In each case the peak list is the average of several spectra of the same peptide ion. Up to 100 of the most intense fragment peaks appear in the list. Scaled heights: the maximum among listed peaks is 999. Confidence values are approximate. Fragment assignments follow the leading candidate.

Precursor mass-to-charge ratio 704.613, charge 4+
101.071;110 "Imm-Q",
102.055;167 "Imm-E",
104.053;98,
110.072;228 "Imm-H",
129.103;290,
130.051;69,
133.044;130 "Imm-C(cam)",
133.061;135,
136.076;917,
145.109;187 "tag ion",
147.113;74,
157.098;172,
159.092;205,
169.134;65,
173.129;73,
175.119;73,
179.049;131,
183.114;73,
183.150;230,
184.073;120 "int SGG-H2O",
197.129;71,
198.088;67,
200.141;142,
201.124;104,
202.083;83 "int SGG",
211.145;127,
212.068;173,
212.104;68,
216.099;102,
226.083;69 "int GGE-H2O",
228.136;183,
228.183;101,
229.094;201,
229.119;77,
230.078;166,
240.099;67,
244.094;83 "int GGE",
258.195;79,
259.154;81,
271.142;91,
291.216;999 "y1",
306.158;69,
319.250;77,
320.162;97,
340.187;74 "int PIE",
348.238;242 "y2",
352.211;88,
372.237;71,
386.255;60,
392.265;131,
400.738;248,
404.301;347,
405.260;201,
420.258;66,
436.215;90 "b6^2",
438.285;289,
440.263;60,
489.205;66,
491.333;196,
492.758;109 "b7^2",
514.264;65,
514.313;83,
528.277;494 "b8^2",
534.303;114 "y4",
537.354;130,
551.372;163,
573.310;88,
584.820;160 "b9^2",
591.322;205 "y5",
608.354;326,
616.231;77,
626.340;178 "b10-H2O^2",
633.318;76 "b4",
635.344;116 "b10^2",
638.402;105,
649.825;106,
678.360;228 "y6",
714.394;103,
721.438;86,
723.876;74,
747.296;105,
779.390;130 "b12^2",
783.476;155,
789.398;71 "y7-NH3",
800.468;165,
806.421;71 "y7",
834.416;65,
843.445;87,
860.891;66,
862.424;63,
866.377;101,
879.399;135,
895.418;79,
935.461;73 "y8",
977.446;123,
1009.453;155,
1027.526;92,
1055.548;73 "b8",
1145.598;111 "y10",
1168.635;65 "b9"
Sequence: (itraq4)-SQLC(cam)HTLAITC(cam)QLPIEQSGGEGK(itraq4)
Probability: 0.99
Alternative assignments: -
Modifications: an iTRAQ 4-plex tag on the N-terminus, carbamidomethylation on C4, carbamidomethylation on C11 and an iTRAQ 4-plex tag on K23; Elemental formula: C113[13C]6H199N33[15N]2O39S2; Calculated mass: 2814.4248 Da; Intensity explained: 34%; Bonds covered: 15 of 22

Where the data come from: The sample comes from Plasmodium falciparum. Fragmented using HCD.